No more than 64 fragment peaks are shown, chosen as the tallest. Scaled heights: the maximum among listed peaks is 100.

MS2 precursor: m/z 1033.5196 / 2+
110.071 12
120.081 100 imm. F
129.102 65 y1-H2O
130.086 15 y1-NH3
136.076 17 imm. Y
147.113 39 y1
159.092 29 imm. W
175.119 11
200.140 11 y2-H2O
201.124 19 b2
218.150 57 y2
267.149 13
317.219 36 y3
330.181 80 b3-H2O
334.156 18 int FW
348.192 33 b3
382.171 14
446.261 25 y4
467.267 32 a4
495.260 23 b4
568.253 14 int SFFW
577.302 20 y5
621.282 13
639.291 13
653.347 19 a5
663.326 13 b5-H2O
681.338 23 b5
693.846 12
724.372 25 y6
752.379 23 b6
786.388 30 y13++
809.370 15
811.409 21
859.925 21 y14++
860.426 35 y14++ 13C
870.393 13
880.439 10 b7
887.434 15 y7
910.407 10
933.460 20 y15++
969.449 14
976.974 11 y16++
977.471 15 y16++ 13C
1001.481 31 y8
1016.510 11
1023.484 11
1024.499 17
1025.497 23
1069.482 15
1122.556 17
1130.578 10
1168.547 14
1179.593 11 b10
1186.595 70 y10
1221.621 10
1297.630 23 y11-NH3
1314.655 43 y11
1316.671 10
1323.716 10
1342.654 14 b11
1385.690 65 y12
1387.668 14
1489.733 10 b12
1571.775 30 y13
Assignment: LSFFWAQGKNYFMEVAK (secure, 99%)
Chemical formula: C100H140N22O24S
Calculated mass: 2065.0132 Da
Matched intensity: 79%
Organism: Akkermansia muciniphila
Observed mass: 2065.025 Da

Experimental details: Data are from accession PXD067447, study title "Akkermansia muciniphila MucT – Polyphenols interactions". The sample originates from Akkermansia muciniphila ATCC BAA-835. Sample details: strain: MucT (ATCC BAA-835); material: cells; medium: basal medium; treatment: vehicle control; time: 21 h. The enzyme used for digestion was trypsin. Tandem mass spectra were obtained on Orbitrap Exploris 480 by means of HCD fragmentation.